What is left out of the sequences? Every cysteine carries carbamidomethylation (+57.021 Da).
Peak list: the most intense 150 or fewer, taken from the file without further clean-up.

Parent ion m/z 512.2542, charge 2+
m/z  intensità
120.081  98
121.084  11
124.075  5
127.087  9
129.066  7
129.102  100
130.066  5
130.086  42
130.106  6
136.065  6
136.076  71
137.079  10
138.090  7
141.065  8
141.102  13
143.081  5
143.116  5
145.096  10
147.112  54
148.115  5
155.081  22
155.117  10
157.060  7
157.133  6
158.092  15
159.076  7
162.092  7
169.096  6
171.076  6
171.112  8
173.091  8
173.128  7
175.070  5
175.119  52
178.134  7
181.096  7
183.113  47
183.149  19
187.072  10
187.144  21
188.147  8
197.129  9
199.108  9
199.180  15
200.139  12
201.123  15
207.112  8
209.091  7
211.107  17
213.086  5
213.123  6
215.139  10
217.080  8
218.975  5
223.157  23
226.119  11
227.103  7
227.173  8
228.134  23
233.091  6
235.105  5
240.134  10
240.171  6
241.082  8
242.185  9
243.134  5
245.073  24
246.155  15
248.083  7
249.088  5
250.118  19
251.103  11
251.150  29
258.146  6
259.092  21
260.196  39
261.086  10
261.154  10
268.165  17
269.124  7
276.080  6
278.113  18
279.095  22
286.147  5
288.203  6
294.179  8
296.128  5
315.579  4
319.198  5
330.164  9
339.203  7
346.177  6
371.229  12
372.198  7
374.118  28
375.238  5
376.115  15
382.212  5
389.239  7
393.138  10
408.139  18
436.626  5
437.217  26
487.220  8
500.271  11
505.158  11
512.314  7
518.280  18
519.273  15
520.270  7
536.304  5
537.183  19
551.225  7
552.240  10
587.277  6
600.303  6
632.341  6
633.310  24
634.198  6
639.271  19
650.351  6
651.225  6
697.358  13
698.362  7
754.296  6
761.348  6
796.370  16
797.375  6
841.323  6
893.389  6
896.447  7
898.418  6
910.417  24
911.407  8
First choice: INYDEEIK, probability 99%
Chemical formula: C45H70N10O17; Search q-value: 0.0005; Protein: Glycosyl transferase (PMI3195, B4F151); Species: Proteus mirabilis; Neutral mass: 1022.494 Da; Stretches of unproven order: none
Ions assigned: 147.112 (y1), 260.196 (y2), 389.239 (y3), 518.280 (y4), 633.310 (y5), 796.370 (y6), 910.417 (y7), 228.134 (b2), 129.102 (y1-H2O), 130.086 (y1-NH3), 242.185 (y2-H2O), 371.229 (y3-H2O), 500.271 (y4-H2O), 893.389 (y7-NH3), 211.107 (b2-NH3), 200.139 (a2), 374.118 (int. DEE), 393.138 (int. NYD), 408.139 (int. YDE), 537.183 (int. YDEE), 136.076 (imm. Y), 130.106 (y1-H2O iso1), 137.079 (imm. Y iso1), 148.115 (y1 iso1), 797.375 (y6 iso1)

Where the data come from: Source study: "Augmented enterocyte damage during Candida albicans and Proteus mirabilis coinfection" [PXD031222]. Organisms in this study: Candida albicans and Proteus mirabilis HI4320. Sample conditions: strain: HI4320; medium: KBM cell culture medium; treatment: none (unconditioned medium); time: 5 h. The proteins underwent trypsin digestion. Spectra were acquired on Q Exactive HF.